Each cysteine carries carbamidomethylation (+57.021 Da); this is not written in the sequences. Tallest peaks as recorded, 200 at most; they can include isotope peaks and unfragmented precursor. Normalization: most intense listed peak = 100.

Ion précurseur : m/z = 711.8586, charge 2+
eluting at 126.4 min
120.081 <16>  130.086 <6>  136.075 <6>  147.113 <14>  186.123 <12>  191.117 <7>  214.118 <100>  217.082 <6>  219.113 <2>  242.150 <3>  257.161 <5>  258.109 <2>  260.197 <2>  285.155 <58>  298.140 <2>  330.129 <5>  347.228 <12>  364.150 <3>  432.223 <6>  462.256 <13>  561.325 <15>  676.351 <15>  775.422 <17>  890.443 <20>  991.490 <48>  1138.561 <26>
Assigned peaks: y1 +K = 147.113 | y2 +I = 260.197 | y3 +S = 347.228 | y4 +D = 462.256 | y5 +V = 561.325 | y6 +D = 676.351 | y7 +V = 775.422 | y8 +D = 890.443 | y9 +T = 991.490 | y10 +F = 1138.561 | b2 +[Carbamyl]-GL = 214.118 | b3 +A = 285.155 | b4 +F = 432.223 | y1-NH3 = 130.086 | a2 = 186.123 | a3 = 257.161 | int(AF-CO) = 191.117 | int(TD) = 217.082 | int(AF) = 219.113 | int(DVD) = 330.129 | int(FTD) = 364.150 | imm. F = 120.081
Assignment: [Carbamyl]-GLAFTDVDVDSIK - 90%
Molecular formula: C62H99N15O23
Calculated mass: 1421.7038 Da
Error: -0.8 ppm
Explained intensity: 97%
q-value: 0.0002
Organism: Homo sapiens
Neutral mass: 1421.703 Da
Order not fixed by the main ion series: G1-L2

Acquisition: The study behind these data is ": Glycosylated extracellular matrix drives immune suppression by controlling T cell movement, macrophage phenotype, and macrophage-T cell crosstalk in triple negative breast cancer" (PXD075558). The sample originates from Homo sapiens. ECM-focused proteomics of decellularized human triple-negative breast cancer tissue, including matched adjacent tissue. The proteins had been digested by trypsin. For these measurements the instrument was Q Exactive.